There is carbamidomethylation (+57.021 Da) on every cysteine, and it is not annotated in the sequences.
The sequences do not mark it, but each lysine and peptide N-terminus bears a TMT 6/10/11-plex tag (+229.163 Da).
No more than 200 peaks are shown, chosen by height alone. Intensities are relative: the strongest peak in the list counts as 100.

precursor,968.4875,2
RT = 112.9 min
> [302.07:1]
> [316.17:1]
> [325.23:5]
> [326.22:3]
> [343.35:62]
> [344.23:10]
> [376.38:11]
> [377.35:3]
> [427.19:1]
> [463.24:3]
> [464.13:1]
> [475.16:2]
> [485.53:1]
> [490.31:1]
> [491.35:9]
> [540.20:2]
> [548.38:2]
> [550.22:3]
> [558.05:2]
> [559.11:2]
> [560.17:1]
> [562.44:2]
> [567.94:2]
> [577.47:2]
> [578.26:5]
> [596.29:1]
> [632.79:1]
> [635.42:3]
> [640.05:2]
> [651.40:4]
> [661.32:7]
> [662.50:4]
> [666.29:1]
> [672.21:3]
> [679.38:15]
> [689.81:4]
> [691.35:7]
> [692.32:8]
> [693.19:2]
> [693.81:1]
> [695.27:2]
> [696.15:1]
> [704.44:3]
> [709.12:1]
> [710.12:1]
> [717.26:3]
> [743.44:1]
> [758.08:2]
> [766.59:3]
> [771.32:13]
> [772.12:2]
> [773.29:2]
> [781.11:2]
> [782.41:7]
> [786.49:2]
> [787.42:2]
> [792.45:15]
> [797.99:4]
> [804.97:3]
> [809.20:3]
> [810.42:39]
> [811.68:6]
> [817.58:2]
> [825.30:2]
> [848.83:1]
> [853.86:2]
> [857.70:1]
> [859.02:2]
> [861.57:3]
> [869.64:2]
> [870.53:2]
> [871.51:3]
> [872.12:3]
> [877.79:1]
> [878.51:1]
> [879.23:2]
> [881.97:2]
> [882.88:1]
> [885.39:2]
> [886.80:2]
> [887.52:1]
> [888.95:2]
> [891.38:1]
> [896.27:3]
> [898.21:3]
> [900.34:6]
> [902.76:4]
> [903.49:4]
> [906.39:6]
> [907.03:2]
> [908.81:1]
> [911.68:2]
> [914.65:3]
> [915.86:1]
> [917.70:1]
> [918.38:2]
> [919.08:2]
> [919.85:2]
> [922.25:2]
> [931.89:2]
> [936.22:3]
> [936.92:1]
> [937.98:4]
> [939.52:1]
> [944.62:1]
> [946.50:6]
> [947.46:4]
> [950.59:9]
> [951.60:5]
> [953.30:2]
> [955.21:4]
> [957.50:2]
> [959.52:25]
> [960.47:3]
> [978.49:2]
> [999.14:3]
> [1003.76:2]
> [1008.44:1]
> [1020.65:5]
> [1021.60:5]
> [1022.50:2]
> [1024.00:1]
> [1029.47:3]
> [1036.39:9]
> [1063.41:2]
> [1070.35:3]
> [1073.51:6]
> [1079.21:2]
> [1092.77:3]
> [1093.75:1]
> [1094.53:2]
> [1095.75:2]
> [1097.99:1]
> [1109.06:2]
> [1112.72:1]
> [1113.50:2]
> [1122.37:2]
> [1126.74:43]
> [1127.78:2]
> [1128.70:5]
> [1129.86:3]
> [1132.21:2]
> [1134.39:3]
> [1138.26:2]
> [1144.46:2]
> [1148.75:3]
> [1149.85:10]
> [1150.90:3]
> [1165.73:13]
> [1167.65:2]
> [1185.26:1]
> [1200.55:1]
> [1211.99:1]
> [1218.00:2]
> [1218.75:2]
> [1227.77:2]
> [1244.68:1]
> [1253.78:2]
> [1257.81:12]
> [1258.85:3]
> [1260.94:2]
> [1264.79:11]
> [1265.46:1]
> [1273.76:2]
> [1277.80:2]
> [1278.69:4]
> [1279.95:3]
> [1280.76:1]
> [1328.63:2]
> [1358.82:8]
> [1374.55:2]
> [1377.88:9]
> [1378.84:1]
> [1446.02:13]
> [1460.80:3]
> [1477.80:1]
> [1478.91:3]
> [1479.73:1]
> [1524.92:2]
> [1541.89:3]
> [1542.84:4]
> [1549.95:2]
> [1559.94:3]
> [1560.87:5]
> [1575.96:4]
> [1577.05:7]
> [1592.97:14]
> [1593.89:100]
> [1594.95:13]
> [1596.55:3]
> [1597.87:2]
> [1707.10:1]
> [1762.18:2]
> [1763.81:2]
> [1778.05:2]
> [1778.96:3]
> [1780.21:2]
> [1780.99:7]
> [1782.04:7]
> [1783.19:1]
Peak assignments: 343.35 is y3 +PAR, 771.32 is y7, 1126.74 is y10 +PEE, 1257.81 is y11 +M, 1358.82 is y12 +T, 1446.02 is y13 +S, 1592.97 is y14 +F, 491.35 is b2 +NF, 679.38 is b4 +ST, 810.42 is b5 +M, 1036.39 is b7 +PE, 1165.73 is b8 +E, 1264.79 is b9 +V, 1377.88 is b10 +L, 1478.91 is b11 +T, 1593.89 is b12 +D, 1762.18 is b14 +PA, 792.45 is b5-H2O, 1148.75 is b8-NH3, 1460.80 is b11-H2O, 959.52 is parent-H2O^2+, 772.12 is y7 13C, 1127.78 is y10 13C, 1258.85 is y11 13C, 1378.84 is b10 13C, 1479.73 is b11 13C, 1594.95 is b12 13C
Top candidate: NFSTMPEEVLTDPAR
Chance of being right: 0.99
Modifications: only the fixed ones; Calculated monoisotopic mass: 1934.9611 Da; Error: -0.3 ppm; Share of listed intensity explained: 48%; Source protein: Methionine aminopeptidase 1 (PAPYR_6293, A0ABQ8UGX0); Residues: 358-372; Observed mass: 1934.960 Da; Termini: one end was not made by the enzyme; Order taken from the database: P6-E7, P13-A14

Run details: The biological source of the sample is Paratrimastix pyriformis. Sample details: material: cells; tmt channels: differential centrifugation subcellular fractions (LOPIT). The digesting enzyme was trypsin. Acquisition: CID on Orbitrap Fusion. Fragments were measured at unit resolution, so match them within 0.5 m/z.